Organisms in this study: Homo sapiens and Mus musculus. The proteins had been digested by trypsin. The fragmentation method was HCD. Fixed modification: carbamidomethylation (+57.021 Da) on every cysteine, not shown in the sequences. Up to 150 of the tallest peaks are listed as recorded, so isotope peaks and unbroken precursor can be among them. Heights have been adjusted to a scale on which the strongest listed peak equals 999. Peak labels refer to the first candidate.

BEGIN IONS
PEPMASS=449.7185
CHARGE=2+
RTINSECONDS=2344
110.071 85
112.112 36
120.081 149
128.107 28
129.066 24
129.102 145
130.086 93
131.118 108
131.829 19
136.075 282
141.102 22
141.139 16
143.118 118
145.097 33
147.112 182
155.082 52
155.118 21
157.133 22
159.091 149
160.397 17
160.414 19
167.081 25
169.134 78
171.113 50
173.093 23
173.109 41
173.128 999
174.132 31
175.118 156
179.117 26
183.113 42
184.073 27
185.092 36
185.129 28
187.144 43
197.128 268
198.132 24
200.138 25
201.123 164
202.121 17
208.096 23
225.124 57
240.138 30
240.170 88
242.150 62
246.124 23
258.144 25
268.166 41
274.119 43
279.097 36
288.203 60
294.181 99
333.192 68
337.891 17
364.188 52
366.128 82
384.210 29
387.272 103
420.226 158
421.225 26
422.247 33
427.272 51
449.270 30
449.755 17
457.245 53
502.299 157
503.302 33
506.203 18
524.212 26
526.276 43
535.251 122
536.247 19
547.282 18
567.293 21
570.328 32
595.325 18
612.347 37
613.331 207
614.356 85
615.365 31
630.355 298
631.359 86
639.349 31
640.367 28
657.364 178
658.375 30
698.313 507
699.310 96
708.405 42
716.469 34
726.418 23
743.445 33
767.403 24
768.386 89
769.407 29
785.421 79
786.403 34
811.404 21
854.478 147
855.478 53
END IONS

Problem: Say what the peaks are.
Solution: y1-H2O 129.102 | y1-NH3 130.086 | Imm-Y 136.075 | y1 147.112 | Imm-W 159.091 | a2 173.128 | a2 isotope 174.132 | b2-H2O 183.113 | b2 201.123 | y2 333.192 | b3 364.188 | internal YDS 366.128 | y3 420.226 | y3 isotope 421.225 | y4 535.251 | y5 698.313 | y6 811.404

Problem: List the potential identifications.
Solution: SLYDSWK, high, 99%

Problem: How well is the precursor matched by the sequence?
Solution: Calc. m/z 449.7189, error -0.9 ppm.

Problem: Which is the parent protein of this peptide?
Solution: Glutamate carboxypeptidase 2 (Folh1, O35409, Mus musculus), residues 494 to 500.

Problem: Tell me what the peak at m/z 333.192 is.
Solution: The peak at m/z 333.192 is assigned to y2, which represents the last 2 residues (WK), charge 1+.

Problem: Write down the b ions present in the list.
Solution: b2 and b3.